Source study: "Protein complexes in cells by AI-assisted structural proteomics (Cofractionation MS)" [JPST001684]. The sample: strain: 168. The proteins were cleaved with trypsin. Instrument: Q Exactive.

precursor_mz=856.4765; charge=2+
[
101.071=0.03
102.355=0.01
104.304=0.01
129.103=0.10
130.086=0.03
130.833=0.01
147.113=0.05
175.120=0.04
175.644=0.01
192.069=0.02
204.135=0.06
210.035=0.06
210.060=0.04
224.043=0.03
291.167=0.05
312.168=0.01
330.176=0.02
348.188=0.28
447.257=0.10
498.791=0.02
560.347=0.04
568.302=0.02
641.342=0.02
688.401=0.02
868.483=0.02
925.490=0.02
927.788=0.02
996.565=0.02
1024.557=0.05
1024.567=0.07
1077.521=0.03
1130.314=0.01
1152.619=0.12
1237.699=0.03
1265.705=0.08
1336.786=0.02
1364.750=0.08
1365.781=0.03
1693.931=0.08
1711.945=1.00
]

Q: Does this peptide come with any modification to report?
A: No modifications to list.

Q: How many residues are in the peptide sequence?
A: Its length is 17 residues.

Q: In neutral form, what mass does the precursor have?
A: Using (m/z − 1.00728) × 2, the mass is 1710.938 Da.

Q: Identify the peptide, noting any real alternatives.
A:
1) AGLRNEINGVQLVGSGK: 0.99

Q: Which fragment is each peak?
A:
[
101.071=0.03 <a2>
102.355=0.01 <?>
104.304=0.01 <?>
129.103=0.10 <y1-H2O>
130.086=0.03 <y1-NH3>
130.833=0.01 <?>
147.113=0.05 <y1>
175.120=0.04 <?>
175.644=0.01 <?>
192.069=0.02 <?>
204.135=0.06 <y2>
210.035=0.06 <?>
210.060=0.04 <?>
224.043=0.03 <?>
291.167=0.05 <y3>
312.168=0.01 <?>
330.176=0.02 <y4-H2O>
348.188=0.28 <y4>
447.257=0.10 <y5>
498.791=0.02 <?>
560.347=0.04 <y6>
568.302=0.02 <b11-NH3^2+>
641.342=0.02 <b6>
688.401=0.02 <y7>
868.483=0.02 <?>
925.490=0.02 <b9>
927.788=0.02 <?>
996.565=0.02 <a10>
1024.557=0.05 <b10>
1024.567=0.07 <?>
1077.521=0.03 <?>
1130.314=0.01 <?>
1152.619=0.12 <b11>
1237.699=0.03 <a12>
1265.705=0.08 <b12>
1336.786=0.02 <?>
1364.750=0.08 <b13>
1365.781=0.03 <?>
1693.931=0.08 <?>
1711.945=1.00 <p>
]